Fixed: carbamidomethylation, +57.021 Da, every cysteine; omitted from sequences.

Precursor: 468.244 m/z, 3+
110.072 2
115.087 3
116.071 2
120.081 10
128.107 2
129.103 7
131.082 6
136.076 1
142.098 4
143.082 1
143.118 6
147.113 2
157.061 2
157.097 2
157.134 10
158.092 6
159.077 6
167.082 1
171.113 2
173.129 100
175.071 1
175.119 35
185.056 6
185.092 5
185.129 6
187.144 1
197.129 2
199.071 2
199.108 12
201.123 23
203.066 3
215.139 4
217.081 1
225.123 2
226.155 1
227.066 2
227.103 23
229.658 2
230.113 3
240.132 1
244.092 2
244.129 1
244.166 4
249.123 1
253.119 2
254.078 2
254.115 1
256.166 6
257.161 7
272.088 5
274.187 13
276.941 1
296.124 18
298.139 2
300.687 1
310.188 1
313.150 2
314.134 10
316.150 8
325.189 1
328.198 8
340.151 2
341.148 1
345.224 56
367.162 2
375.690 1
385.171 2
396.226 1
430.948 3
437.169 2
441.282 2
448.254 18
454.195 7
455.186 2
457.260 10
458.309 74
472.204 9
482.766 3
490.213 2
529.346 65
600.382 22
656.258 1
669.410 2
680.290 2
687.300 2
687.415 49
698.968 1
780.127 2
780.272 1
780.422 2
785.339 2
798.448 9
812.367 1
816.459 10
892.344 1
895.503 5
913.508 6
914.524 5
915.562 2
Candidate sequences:
1) SLDSSPESAALAVR (confidence 99%)
Modified residues: none; Elemental formula: C58H99N17O23; Theoretical neutral mass: 1401.7100 Da; Observed mass: 1401.710 Da; Order not fixed by the main ion series: S1-L2
Peak labels: 173.129 (a2) | 458.309 (y4) | 529.346 (y5) | 345.224 (y3) | 687.415 (y7) | 175.119 (y1) | 227.103 (int. PE) | 201.123 (b2) | 600.382 (y6) | 448.254 (y9-H2O++) | 296.124 (int. SPE-H2O) | 274.187 (y2) | 199.108 (int. PE-CO) | 314.134 (int. SPE) | 816.459 (y8) | 157.134 (int. AL-CO) | 457.260 (y9++) | 798.448 (y8-H2O) | 472.204 (b5-H2O) | 316.150 (b3) | 328.198 (y3-NH3) | 257.161 (y2-NH3) | 158.092 (y1-NH3) | 143.118 (int. AV-CO) | 131.082 (int. SA-CO) | 913.508 (y9) | 185.129 (int. AL) | 159.077 (int. SA) | 185.056 (int. DS-H2O) | 256.166 (int. AAL) | 895.503 (y9-H2O) | 185.092 (int. SP) | 115.087 (int. AA-CO) | 203.066 (int. DS) | 230.113 (int. SAA) | 385.171 (b4-H2O) | 157.097 (int. SP-CO) | 441.282 (y4-NH3) | 490.213 (b5) | 171.113 (int. AV) | 229.658 (y4++) | 157.061 (int. SS-H2O) | 669.410 (y7-H2O) | 298.139 (b3-H2O) | 199.071 (int. ES-H2O) | 143.082 (int. AA) | 217.081 (int. ES) | 167.082 (int. SP-H2O) | 175.071 (int. SS)

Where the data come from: The biological source of the sample is Homo sapiens. Fragmentation method: HCD.